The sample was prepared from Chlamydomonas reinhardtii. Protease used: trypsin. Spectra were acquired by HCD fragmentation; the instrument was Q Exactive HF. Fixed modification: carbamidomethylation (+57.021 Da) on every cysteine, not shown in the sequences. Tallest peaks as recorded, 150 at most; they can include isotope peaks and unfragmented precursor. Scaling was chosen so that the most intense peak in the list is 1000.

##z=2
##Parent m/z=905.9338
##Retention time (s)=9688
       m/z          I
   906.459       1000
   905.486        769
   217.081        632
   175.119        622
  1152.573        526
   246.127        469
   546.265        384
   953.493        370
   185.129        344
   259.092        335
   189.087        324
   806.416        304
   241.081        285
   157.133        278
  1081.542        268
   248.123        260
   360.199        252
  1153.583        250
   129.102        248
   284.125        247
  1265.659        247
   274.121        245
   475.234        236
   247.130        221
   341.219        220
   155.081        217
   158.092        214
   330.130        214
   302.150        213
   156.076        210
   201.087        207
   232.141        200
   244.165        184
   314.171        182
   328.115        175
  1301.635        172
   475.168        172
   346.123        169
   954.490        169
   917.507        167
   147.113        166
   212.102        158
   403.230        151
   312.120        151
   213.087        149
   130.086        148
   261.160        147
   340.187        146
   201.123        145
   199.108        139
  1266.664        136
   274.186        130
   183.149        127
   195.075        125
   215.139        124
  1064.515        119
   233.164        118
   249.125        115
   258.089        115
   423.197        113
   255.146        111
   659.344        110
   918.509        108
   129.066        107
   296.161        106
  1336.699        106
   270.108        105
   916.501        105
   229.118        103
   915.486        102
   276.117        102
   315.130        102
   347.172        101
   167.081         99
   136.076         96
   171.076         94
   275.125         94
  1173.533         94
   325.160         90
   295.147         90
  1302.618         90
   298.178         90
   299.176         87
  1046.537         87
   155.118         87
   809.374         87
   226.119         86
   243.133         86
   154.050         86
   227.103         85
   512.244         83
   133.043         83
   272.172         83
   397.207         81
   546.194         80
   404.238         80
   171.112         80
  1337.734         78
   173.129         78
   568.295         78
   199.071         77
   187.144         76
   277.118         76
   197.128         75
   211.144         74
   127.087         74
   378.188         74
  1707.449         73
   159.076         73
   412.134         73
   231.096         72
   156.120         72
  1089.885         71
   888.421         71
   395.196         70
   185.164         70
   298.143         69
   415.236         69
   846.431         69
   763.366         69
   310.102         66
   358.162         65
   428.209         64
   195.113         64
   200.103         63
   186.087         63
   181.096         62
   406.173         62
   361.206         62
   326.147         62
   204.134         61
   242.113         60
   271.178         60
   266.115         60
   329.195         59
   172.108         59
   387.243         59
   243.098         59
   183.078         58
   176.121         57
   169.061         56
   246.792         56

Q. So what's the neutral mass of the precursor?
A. 1809.853 Da, the result of (m/z minus 1.00728) times 2.

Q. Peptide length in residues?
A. Residue count: 16.

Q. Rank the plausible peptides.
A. SEEEALAQFFLGEQGR (secure, 99%)

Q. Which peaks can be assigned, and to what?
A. 175.119 is y1+; 232.141 is y2+; 360.199 is y3+; 546.265 is y5+; 659.344 is y6+; 806.416 is y7+; 953.493 is y8+; 1081.542 is y9+; 1152.573 is y10+; 1265.659 is y11+; 1336.699 is y12+; 217.081 is b2+; 346.123 is b3+; 475.168 is b4+; 546.194 is b5+; 158.092 is y1-NH3+; 1064.515 is y9-NH3+; 199.071 is b2-H2O+; 328.115 is b3-H2O+; 189.087 is a2+; 296.161 is int. EAL-H2O; 312.120 is int. EEA-H2O; 314.171 is int. EAL; 315.130 is int. GEQ; 330.130 is int. EEA; 347.172 is int. AQF; 176.121 is y1+ 13C; 361.206 is y3+ 13C; 954.490 is y8+ 13C; 1153.583 is y10+ 13C; 1266.664 is y11+ 13C

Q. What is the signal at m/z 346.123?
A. m/z: 346.123 | Ion: b3+ | Description: the first 3 residues (SEE), charge 1+

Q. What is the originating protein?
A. Kinesin-like protein KLP1 (KLP1, P46870), residues 183 to 198; the same sequence is also encoded elsewhere (other genes: 1).